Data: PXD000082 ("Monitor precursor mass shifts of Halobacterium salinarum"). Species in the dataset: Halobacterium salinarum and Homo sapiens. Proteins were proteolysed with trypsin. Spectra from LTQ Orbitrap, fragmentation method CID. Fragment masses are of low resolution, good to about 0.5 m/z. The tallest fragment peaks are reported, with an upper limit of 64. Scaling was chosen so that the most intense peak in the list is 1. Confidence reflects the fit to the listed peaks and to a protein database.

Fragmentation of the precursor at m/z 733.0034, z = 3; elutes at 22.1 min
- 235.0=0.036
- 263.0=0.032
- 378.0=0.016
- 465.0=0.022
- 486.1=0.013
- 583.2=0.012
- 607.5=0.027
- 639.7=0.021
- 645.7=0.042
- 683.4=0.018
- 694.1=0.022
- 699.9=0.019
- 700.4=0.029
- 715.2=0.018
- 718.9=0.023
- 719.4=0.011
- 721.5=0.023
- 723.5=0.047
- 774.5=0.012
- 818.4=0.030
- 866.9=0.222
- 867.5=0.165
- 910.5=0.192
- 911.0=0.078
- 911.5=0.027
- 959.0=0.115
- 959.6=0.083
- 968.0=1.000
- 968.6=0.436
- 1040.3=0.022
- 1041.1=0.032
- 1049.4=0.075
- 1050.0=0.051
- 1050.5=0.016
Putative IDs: {"VYDSPAQAAEVEHDHMLER": 0.90}
Monoisotopic mass: 2195.9906 Da
Mass error: -1.0 ppm
Explained intensity: 60%
Bonds covered: 6 of 18
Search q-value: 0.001
Stretches of unproven order: A6-Q7, A8-R19
Peak identities: 718.9 (y(12) 2+), 818.4 (y(14) 2+), 866.9 (y(15) 2+), 910.5 (y(16) 2+), 607.5 (y(16) 3+), 968.0 (y(17) 2+), 645.7 (y(17) 3+), 1050.0 (y(18) 2+), 263.0 (b(2)), 465.0 (b(4)), 959.0 (y(17)-H2O 2+), 235.0 (a(2))